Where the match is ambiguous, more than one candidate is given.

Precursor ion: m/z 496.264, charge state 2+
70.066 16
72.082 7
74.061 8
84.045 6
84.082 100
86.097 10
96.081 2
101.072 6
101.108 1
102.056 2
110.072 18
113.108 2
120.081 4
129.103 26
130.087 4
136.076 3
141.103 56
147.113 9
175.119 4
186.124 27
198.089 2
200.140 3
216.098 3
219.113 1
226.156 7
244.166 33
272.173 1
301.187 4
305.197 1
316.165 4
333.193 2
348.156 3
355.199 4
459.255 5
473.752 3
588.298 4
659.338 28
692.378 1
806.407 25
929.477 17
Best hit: [Carbamidomethyl]-KFAESQPK (leaning); else K[Carbamidomethyl]FAESQPK (doubtful)
The doubt is over which residue is modified.
Protein: Elongation factor 1-gamma (Eef1g, Q9D8N0) | Protein's organism: Mus musculus
Peak identities (first sequence):
70.07 → imm P
84.05 → imm E-H2O
84.08 → imm K-NH3
101.07 → imm Q
101.11 → imm K
102.06 → imm E
120.08 → imm F
129.10 → y1-H2O
130.09 → y1-NH3
147.11 → y1
186.12 → b1
226.16 → y2-H2O
244.17 → y2
305.20 → a2
316.17 → b2-NH3
333.19 → b2
348.16 → int(FAE)
355.20 → y3-NH3
459.26 → y4
588.30 → y5
659.34 → y6
806.41 → y7

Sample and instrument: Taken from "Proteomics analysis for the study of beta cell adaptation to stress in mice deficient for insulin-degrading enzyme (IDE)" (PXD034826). Taxonomy: Mus musculus. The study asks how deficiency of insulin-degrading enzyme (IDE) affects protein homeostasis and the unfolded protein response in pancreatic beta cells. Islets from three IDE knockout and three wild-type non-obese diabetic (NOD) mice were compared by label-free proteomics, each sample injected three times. The sample: strain: NOD; material: pancreatic islets. Proteolysis: trypsin. These spectra were measured on timsTOF. Multiply charged fragments may be listed at their singly charged m/z, since the data were charge-deconvoluted.